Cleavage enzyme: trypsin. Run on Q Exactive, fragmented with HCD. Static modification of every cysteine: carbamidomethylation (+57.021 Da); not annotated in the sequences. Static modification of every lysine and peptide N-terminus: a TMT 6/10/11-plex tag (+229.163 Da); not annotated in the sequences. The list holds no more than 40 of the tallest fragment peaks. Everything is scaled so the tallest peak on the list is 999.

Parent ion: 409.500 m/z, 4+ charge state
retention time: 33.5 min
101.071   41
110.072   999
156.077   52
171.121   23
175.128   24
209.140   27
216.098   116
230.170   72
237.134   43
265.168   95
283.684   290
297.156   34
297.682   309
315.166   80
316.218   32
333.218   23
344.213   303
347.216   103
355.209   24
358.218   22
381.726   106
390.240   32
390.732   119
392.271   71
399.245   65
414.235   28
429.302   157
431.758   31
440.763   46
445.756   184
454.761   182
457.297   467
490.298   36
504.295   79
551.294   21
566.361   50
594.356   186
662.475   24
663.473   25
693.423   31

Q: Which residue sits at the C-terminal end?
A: K, lysine.

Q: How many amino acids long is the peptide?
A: It has 10 residues.

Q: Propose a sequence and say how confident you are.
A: NLHVSQVVH[Oxidation]K (prob. 90%)

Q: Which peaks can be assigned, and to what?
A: imm. H (110.072) | b2 (457.297) | b3(2+) (297.682) | b1 (344.213) | b3 (594.356) | b6-18(2+) (445.756) | b6(2+) (454.761) | a2 (429.302) | b5(2+) (390.732) | internal-SQ (216.098) | b5-18(2+) (381.726) | b4(2+) (347.216) | y2(2+) (265.168) | internal-VSQ (315.166) | b7(2+) (504.295) | whole tag (230.170) | a3 (566.361) | internal-HV (237.134) | imm. Q (101.071) | internal-VSQ-18 (297.156) | a1 (316.218) | b4 (693.423) | internal-VSQV (414.235) | internal-HV-28 (209.140)

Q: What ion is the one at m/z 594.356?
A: Ion: b3. m/z: 594.356. Corresponds to the first 3 residues (NLH), charge 1+.

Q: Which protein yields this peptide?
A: Serine protease inhibitor A3K (Serpina3k, P05545), residues 347 to 356; the same sequence is also encoded elsewhere (other genes: 1).

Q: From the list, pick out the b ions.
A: b1, b2, b3, b4, b5, b6 and b7.